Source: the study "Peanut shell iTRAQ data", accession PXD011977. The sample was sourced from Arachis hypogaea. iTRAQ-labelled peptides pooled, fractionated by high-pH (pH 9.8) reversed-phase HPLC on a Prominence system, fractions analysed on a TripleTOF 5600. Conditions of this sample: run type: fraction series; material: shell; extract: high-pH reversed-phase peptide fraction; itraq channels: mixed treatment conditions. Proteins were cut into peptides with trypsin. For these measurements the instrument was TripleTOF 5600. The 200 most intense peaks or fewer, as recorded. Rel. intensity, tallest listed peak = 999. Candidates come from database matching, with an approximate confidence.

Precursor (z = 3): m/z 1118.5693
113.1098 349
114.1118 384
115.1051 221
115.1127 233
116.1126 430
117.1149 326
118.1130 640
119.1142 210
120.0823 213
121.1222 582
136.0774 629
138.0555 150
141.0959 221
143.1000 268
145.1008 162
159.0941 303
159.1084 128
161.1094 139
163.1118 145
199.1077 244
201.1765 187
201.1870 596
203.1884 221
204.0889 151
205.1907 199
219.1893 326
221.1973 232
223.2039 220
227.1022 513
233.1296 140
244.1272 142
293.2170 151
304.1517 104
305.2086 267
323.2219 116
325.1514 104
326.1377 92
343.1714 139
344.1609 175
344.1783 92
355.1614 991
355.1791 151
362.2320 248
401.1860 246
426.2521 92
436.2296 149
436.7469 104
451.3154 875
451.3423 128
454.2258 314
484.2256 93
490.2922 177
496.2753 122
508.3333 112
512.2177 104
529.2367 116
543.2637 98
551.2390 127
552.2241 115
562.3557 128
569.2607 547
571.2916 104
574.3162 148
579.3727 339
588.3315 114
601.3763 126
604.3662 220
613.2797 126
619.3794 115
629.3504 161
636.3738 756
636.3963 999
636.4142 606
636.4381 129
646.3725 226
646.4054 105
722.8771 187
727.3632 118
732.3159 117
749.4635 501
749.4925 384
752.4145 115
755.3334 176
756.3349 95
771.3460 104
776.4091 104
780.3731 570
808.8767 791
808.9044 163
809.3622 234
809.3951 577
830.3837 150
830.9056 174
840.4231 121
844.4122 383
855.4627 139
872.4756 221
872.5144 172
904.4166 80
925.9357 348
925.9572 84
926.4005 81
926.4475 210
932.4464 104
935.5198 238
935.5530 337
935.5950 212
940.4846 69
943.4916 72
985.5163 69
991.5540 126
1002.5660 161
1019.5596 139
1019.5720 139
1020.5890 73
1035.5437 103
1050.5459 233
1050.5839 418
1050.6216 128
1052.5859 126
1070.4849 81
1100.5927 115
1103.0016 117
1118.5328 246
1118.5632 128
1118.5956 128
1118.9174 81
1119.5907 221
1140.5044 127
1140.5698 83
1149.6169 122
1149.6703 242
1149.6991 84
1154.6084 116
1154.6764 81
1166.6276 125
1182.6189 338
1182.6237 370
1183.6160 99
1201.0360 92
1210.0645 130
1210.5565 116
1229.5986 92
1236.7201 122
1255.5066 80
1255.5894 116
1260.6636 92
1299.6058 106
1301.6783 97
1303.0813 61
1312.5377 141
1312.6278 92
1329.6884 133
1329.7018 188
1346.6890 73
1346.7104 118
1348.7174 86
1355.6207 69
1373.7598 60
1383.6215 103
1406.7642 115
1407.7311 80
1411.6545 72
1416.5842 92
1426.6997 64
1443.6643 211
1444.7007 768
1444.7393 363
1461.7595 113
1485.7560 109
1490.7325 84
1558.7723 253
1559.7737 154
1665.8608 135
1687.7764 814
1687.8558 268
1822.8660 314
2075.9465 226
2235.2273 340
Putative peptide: [iTRAQ8plex]-GQRPEFYFDDGAYPEQVDWIGQK[iTRAQ8plex]
Probability correct: 99%
Modifications: an iTRAQ 8-plex tag on the N-terminus and an iTRAQ 8-plex tag on K23
Formula: C140[13C]14H221N37[15N]2O45
Calculated monoisotopic mass: 3352.6614 Da
Intensity explained: 43%
Backbone bonds with an ion: 19 of 22
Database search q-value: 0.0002
Precursor neutral mass: 3352.686 Da
Peak annotations:
| m/z | ion |
|---|---|
| 636.3963 | y3 |
| 355.1614 | PEQ internal |
| 451.3154 | y1 |
| 1687.7764 | b12 |
| 808.8767 | b11++ |
| 1444.7007 | b9 |
| 118.1130 | reporter ion |
| 136.0774 | immonium Y |
| 121.1222 | reporter ion |
| 780.3731 | b10++ |
| 116.1126 | reporter ion |
| 1050.5839 | y6 |
| 114.1118 | reporter ion |
| 749.4925 | y4 |
| 844.4122 | b12++ |
| 113.1098 | reporter ion |
| 925.9357 | b13++ |
| 579.3727 | y2 |
| 1182.6189 | b7 |
| 935.5530 | y5 |
| 117.1149 | reporter ion |
| 454.2258 | PEQV internal |
| 159.0941 | immonium W |
| 362.2320 | b1 |
| 1149.6703 | y7 |
| 115.1127 | reporter ion |
| 115.1051 | reporter ion |
| 872.4756 | b5 |
| 1443.6643 | b22-NH3++ |
| 119.1142 | reporter ion |
| 490.2922 | b2 |
| 755.3334 | PEQVDW internal |
| 855.4627 | b5-NH3 |
| 1019.5596 | b6 |
| 1329.6884 | b8 |
| 1210.0645 | b18++ |
| 562.3557 | y2-NH3 |
| 1118.5632 | precursor+++ |
| 991.5540 | a6 |
| 1103.0016 | b16++ |
| 529.2367 | QVDW internal |
| 1210.5565 | b18++ isotope |
| 1406.7642 | y9 |
| 619.3794 | y3-NH3 |
| 752.4145 | y10++ |
| 436.7469 | b5++ |
| 1183.6160 | b7 isotope |
| 756.3349 | PEQVDW internal isotope |
| 1260.6636 | y8-NH3 |
| 1201.0360 | b18-H2O++ |
| 1426.6997 | b9-H2O |
| 1303.0813 | b19++ |